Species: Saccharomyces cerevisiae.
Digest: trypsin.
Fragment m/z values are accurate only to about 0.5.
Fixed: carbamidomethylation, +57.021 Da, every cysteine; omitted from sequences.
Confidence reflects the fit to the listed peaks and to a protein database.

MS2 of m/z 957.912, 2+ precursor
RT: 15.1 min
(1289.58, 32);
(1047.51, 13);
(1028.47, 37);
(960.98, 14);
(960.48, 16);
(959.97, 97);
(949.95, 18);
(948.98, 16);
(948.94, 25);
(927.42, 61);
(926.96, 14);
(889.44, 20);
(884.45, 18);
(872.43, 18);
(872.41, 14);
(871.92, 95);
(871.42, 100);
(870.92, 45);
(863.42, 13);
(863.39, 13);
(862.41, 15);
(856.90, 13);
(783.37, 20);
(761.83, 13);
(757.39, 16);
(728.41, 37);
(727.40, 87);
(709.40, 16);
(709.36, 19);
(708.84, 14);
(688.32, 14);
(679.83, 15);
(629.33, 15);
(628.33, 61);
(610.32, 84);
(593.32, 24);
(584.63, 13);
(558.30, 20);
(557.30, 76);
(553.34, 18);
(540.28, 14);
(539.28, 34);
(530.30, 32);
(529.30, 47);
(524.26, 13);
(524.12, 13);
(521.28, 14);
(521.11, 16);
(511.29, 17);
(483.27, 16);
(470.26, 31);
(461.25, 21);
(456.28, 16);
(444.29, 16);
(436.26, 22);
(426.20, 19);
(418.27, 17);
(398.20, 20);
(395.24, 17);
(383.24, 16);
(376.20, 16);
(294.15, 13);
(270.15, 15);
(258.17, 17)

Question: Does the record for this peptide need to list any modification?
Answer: The answer is yes: oxidation on M17.

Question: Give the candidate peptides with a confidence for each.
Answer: SSPDGLAVCTGSWDSTM[Oxidation]K [very strong, 99%]

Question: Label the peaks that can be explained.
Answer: 294.15 y(2), 395.24 y(3), 426.20 b(5)-H2O, 444.29 b(5), 529.30 a(6), 539.28 b(6)-H2O, 540.28 b(6)-H2O 13C, 557.30 b(6), 558.30 b(6) 13C, 610.32 b(7)-H2O, 628.33 b(7), 629.33 b(7) 13C, 679.83 y(12)(2+), 709.36 b(8)-H2O, 727.40 b(8), 728.41 b(8) 13C, 783.37 y(6), 870.92 y(16)(2+), 927.42 y(8), 948.94 precursor-H2O(2+), 960.48 a(10), 1028.47 y(9)